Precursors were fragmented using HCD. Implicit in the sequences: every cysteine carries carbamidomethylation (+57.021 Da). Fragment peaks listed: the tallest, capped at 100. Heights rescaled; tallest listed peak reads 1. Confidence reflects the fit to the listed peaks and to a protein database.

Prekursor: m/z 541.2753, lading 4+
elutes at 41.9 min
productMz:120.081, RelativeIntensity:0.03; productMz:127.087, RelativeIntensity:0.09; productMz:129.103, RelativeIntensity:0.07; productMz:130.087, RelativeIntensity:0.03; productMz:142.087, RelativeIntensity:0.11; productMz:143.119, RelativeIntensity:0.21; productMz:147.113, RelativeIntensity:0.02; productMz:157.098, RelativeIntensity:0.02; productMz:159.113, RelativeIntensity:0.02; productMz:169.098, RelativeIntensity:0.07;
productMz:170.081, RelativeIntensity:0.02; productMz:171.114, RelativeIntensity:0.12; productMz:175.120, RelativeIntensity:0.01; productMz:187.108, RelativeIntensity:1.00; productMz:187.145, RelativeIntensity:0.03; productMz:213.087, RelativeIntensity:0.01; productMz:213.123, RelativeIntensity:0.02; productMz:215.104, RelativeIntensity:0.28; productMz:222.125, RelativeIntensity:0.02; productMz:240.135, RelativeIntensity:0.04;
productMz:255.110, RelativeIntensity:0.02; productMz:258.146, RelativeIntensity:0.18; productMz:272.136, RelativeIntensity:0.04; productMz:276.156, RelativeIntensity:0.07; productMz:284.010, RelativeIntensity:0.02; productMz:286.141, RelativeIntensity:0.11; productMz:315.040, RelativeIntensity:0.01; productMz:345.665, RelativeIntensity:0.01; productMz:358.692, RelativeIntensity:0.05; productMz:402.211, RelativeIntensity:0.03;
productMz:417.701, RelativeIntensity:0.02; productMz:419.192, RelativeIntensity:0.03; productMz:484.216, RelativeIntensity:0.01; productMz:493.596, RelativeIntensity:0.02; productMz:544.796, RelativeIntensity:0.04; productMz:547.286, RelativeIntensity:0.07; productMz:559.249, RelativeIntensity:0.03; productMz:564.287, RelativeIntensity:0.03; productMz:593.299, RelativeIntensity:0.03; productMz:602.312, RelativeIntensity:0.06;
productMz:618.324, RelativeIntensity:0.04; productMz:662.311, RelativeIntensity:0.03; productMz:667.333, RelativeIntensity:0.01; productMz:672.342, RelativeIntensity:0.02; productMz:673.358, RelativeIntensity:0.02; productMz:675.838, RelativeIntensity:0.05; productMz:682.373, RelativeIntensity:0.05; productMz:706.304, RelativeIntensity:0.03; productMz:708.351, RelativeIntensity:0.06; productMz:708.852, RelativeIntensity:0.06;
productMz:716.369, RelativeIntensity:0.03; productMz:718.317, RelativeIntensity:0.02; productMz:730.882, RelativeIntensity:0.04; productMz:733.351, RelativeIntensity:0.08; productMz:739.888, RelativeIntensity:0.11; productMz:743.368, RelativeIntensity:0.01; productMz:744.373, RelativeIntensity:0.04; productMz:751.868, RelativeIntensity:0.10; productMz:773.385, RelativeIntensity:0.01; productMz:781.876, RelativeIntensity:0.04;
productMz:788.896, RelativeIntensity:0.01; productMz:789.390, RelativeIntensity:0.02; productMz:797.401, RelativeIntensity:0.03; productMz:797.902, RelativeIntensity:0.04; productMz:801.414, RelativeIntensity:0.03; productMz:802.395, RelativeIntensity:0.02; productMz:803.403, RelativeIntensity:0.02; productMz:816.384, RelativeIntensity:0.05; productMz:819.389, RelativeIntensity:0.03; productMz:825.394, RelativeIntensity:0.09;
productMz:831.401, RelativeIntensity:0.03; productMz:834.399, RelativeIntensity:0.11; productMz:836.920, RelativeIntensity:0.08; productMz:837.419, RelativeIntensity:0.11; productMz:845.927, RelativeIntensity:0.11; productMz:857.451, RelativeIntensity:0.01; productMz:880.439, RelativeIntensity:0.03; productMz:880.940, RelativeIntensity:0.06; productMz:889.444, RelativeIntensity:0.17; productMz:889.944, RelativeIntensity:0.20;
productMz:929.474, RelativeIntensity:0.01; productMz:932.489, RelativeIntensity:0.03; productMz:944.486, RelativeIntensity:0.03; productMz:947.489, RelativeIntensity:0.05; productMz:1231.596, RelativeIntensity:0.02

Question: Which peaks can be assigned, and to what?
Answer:
y1 +K	147.113
y2 +E	276.156
y4 +RD	547.286
y5 +D	662.311
y6 +A	733.351
y7 +T	834.399
y7^2	417.701
y8 +L	947.489
y11^2 +RFI	682.373
y12^2 +D	739.888
y12^3	493.596
y13^2 +D	797.401
y14^2 +P	845.927
y14^3	564.287
y15^2 +S	889.444
y15^3	593.299
b2 +DV	215.104
b3 +A	286.141
y1-H2O	129.103
y1-NH3	130.087
y7-H2O	816.384
y8-H2O	929.474
y12-H2O^2	730.882
y14-H2O^2	836.920
y14-NH3^2	837.419
y15-H2O^2	880.439
a2	187.108
a3	258.146
internal VA-CO	143.119
internal VA	171.114
internal PD	213.087
internal DR	272.136
internal PDDR	484.216
internal PDDRFI	744.373
Imm-F	120.081
y13^2 13C	797.902
y15-H2O^2 13C	880.940
y15^2 13C	889.944

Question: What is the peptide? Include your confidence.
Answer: DVAVSPDDRFILTADRDEK, 99%

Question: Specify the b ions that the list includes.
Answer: b2 and b3.

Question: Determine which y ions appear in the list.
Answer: y1, y2, y4, y5, y6, y7, y8, y11, y12, y13, y14 and y15.

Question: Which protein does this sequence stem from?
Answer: tRNA (guanine-N(7)-)-methyltransferase non-catalytic subunit WDR4 (WDR4, P57081), residues 150 to 168.

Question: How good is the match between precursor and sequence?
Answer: Calc. m/z 541.2736, error +3.2 ppm.